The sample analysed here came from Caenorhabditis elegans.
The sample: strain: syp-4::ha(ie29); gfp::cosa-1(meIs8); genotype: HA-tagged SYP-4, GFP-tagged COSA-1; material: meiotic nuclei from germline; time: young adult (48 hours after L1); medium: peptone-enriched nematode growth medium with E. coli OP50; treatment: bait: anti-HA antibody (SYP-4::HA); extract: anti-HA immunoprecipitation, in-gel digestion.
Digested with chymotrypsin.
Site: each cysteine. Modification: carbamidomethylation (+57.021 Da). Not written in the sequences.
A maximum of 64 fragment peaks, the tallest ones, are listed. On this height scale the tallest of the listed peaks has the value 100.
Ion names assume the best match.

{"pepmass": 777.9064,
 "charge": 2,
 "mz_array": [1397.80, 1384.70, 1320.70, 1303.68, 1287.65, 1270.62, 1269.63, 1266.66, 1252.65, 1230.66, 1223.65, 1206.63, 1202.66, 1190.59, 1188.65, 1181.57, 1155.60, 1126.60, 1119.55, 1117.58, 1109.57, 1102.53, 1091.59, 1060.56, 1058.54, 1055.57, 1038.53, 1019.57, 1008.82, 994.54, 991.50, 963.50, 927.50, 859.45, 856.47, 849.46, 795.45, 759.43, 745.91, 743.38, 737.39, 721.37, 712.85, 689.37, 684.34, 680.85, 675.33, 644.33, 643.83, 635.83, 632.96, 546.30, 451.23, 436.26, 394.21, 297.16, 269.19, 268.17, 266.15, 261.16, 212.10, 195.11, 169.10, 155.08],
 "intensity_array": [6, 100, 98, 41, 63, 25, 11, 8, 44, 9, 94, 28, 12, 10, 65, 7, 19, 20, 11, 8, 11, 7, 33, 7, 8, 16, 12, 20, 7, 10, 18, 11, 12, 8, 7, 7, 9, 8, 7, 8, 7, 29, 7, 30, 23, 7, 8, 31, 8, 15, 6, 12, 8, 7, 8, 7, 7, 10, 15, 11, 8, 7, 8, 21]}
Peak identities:
261.16: y2 +KN
991.50: y9
1119.55: y10 +Q
1190.59: y11 +A
1287.65: y12 +P
644.33: y12++
1384.70: y13 +P
721.37: y14++ +G
268.17: b3 +IGP
436.26: b5 +PA
1019.57: b10
743.38: y7-CH4SO
856.47: y8-CH4SO
927.50: y9-CH4SO
1055.57: y10-CH4SO
1102.53: y10-NH3
1126.60: y11-CH4SO
1223.65: y12-CH4SO
1269.63: y12-H2O
1270.62: y12-NH3
1320.70: y13-CH4SO
684.34: y13-NH3++
689.37: y14-CH4SO++
712.85: y14-NH3++
546.30: b6-H2O
1230.66: b13-CH4SO
745.91: prec-CH4SO++
266.15: int. PPA
297.16: int. PAQ
394.21: int. PPAQ
Candidate sequences:
1) IGPPAQAIRDM[+15.9949]GAKN 0.99
Modified residues: oxidation on M11
Error: -0.1 ppm
Bond coverage: 8 of 14
From protein: Methylcrotonoyl-CoA carboxylase subunit alpha, mitochondrial (mccc-1, O45430)
Residues: 120-134
Organism: Caenorhabditis elegans
Neutral mass: 1553.798 Da
Peptide ends: one end was not made by the enzyme